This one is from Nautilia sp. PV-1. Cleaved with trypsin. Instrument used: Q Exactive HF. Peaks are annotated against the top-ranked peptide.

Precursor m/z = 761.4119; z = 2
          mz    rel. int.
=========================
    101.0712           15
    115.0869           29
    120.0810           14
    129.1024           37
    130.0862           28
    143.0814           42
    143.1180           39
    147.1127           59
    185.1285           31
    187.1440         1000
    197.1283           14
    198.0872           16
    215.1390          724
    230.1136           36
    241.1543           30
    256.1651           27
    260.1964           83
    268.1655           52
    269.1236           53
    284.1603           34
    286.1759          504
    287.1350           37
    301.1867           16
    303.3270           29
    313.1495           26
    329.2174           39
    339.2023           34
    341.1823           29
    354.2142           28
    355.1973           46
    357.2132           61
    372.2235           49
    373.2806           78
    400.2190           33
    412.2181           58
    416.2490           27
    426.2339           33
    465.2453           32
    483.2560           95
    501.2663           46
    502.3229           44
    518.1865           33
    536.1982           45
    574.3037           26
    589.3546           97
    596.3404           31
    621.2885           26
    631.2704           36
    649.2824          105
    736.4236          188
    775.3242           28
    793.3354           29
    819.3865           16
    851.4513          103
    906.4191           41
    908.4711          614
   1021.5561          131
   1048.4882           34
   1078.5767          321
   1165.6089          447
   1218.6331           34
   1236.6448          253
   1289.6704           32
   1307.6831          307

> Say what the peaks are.
147.1127 y1; 260.1964 y2; 373.2806 y3; 502.3229 y4; 589.3546 y5; 736.4236 y6; 851.4513 y7; 908.4711 y8; 1021.5561 y9; 1078.5767 y10; 1165.6089 y11; 1236.6448 y12; 1307.6831 y13; 215.1390 b2; 286.1759 b3; 357.2132 b4; 501.2663 b6; 129.1024 y1-H2O; 130.0862 y1-NH3; 574.3037 y11-H2O(2+); 1218.6331 y12-H2O; 1289.6704 y13-H2O; 197.1283 b2-H2O; 268.1655 b3-H2O; 339.2023 b4-H2O; 483.2560 b6-H2O; 596.3404 b7-H2O; 187.1440 a2; 329.2174 a4; 115.0869 internal AA-CO; 143.0814 internal AA; 185.1285 internal LA; 230.1136 internal AAS; 256.1651 internal LAA; 287.1350 internal AASG; 120.0810 imm. F

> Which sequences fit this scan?
TLAASGIGDFSEILK, probability 0.99

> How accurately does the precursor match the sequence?
Calculated m/z 761.4116 implies an error of +0.4 ppm.